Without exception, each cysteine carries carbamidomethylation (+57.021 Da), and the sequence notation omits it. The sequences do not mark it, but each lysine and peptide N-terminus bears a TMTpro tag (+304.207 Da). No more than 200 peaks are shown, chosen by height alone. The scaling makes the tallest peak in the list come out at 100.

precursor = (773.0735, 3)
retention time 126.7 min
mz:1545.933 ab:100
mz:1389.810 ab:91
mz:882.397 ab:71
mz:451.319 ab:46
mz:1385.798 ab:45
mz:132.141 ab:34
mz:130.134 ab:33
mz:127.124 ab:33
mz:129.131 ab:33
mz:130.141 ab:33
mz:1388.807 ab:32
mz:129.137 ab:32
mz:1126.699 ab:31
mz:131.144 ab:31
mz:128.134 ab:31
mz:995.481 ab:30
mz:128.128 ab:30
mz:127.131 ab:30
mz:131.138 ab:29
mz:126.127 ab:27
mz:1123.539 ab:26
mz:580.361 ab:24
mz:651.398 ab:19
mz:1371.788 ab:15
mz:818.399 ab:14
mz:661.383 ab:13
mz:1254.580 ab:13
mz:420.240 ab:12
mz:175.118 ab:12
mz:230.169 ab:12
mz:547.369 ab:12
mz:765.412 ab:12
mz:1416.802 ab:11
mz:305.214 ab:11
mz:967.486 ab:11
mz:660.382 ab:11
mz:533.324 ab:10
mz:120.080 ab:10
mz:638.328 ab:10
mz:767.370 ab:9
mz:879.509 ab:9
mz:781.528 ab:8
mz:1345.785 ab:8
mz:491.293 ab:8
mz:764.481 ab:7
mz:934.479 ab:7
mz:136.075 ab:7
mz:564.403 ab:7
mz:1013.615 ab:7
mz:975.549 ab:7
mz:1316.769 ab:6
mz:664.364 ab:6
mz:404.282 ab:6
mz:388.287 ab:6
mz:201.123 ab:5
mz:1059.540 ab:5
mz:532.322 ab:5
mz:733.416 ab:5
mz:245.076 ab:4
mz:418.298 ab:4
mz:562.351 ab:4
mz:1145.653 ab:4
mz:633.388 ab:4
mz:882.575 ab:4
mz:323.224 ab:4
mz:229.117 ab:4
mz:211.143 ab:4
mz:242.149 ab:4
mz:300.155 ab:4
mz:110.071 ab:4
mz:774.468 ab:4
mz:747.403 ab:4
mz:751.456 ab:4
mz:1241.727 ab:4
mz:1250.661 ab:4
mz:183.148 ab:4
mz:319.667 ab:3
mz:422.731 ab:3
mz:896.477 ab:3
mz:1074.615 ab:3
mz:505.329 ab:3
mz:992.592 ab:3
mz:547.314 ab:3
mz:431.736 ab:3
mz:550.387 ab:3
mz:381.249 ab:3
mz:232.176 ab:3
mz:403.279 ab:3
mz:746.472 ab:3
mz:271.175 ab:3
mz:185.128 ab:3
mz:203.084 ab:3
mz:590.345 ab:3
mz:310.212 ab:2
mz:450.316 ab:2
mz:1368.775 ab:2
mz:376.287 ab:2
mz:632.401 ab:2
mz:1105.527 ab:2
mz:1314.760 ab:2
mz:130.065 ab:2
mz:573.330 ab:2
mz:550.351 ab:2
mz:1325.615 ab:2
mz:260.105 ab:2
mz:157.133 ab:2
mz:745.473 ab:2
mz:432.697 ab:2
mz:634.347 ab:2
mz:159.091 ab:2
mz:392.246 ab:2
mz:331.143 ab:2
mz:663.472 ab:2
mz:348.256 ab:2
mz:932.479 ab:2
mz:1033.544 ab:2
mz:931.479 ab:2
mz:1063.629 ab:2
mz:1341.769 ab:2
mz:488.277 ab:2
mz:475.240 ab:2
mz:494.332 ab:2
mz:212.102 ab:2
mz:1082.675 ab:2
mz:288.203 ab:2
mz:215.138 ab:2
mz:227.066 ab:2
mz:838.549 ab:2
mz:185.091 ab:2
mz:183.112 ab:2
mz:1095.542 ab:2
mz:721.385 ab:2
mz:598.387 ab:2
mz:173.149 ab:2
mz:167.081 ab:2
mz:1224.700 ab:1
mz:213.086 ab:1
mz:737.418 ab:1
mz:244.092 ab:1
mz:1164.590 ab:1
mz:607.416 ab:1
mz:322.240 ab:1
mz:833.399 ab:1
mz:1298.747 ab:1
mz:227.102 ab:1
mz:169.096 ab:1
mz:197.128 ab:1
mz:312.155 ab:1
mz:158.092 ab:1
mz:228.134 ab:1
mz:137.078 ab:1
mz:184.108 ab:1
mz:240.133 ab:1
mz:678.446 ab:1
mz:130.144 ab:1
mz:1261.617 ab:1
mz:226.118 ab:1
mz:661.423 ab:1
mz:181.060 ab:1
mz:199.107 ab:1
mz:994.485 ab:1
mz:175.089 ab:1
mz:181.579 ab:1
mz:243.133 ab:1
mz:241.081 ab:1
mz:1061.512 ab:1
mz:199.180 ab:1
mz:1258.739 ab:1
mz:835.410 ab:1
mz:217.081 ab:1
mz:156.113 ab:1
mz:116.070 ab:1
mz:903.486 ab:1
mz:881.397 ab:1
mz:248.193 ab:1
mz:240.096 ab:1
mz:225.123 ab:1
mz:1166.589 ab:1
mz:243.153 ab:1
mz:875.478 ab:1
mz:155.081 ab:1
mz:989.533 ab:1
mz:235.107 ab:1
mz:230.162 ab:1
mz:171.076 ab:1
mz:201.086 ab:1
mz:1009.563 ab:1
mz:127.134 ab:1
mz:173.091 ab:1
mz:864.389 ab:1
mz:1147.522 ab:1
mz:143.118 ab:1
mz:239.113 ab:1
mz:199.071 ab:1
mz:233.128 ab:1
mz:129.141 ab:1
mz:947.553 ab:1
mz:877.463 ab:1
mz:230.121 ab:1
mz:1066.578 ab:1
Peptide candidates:
1. WM(+15.99)EDIQMAIDLAEK (high, 99%)
Modifications: oxidation on M2; Chemical formula: C90[13C]14H167N19[15N]4O31S2; Theoretical neutral mass: 2316.1991 Da; Precursor mass error: -0.2 ppm; Matched intensity: 50%; Cleavages seen: 13 of 13; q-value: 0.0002; Neutral mass: 2316.199 Da; Residues the ladder does not order: none
Annotation:
882.397  b4
451.319  y1
132.141  reporter
130.134  reporter
127.124  reporter
129.131  reporter
130.141  reporter
129.137  reporter
131.144  reporter
128.134  reporter
995.481  b5
128.128  reporter
127.131  reporter
131.138  reporter
126.127  reporter
1123.539  b6
580.361  y2
651.398  y3
818.399  b4-CH4SO
1254.580  b7
305.214  tag ion
967.486  a5
638.328  b2
767.370  b3
879.509  y5
491.293  b1
764.481  y4
1059.540  b6-CH4SO
532.322  y7++
562.351  y2-H2O
633.388  y3-H2O
300.155  int. AID
992.592  y6
746.472  y4-H2O
1105.527  b6-H2O
1325.615  b8
159.091  imm W
331.143  int. QMA
932.479  b5-CH4SO isotope
931.479  b5-CH4SO
1063.629  y7
1095.542  a6
130.144  reporter
1261.617  b8-CH4SO
127.134  reporter
864.389  b4-H2O
129.141  reporter
Likely interfering peptide: DIMTPLVALLR (2+, m/z 773.47): y1 175.118, y2 288.203, b2 533.324, b3 664.364, b4 765.412, y7 781.528, y8 882.575, b6 975.549, y9 1013.615, b7 1074.615, y10 1126.699, b8 1145.653, b9 1258.739

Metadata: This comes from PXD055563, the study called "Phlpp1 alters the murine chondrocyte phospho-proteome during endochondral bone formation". Organism: Mus musculus. Experimental condition: material: chondrocytes; extract: total protein (unenriched); fraction: 01. Protein cleavage by trypsin. MS used: Orbitrap Fusion Lumos.